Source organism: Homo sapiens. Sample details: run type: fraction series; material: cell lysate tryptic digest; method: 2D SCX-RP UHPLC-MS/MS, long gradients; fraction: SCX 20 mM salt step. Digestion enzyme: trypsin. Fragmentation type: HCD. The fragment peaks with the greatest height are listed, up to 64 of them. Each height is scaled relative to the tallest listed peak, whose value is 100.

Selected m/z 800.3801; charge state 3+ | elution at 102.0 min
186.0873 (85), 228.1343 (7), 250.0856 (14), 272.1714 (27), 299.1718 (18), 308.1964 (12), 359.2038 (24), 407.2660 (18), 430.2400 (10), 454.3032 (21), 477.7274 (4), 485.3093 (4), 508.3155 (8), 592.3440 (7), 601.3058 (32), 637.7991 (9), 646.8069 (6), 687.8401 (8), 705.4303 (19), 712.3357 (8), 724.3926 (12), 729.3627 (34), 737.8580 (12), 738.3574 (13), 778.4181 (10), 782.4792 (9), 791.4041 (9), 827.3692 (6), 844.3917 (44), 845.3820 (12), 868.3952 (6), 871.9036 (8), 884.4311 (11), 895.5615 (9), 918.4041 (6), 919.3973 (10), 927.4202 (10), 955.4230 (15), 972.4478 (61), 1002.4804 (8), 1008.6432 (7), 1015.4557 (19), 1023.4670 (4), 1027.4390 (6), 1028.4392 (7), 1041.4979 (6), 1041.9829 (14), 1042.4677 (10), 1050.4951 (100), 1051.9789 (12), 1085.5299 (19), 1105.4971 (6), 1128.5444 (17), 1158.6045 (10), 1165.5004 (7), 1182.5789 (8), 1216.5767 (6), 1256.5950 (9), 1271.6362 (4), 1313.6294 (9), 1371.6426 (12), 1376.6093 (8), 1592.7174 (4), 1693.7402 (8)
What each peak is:
| m/z | ion |
|---|---|
| 272.1714 | y2 |
| 359.2038 | y3 |
| 430.2400 | y4 |
| 601.3058 | y6 |
| 729.3627 | y7 |
| 844.3917 | y8 |
| 972.4478 | y9 |
| 1085.5299 | y10 |
| 1216.5767 | y11 |
| 1376.6093 | y12 |
| 1693.7402 | y15 |
| 1050.4951 | y19 2+ |
| 738.3574 | y20 3+ |
| 186.0873 | b2 |
| 299.1718 | b3 |
| 705.4303 | b7 |
| 1182.5789 | b11 |
| 1313.6294 | b12 |
| 712.3357 | y7-NH3 |
| 827.3692 | y8-NH3 |
| 955.4230 | y9-NH3 |
| 477.7274 | y9-H2O 2+ |
| 1041.4979 | y19-H2O 2+ |
| 1041.9829 | y19-NH3 2+ |
| 308.1964 | int(IPP) |
| 407.2660 | int(PPLV) |
| 508.3155 | int(PPLVT) |
Leading candidate: GQIPPLVTTDC(cam)MIQDQGNASPR with an M+1 precursor
Posterior probability: 0.90
Alternative assignments: none found
Formula: C99H164N30O35S2; Theoretical neutral mass: 2397.1417 Da; Intensity explained: 65%; Bonds covered: 13 of 21; From protein: Protein transport protein Sec24D (SEC24D, O94855); Neutral mass: 2398.118 Da (M+1 peak); Stretches of unproven order: G1-Q2, P4-V7, T8-D10, G17-N18, P21-R22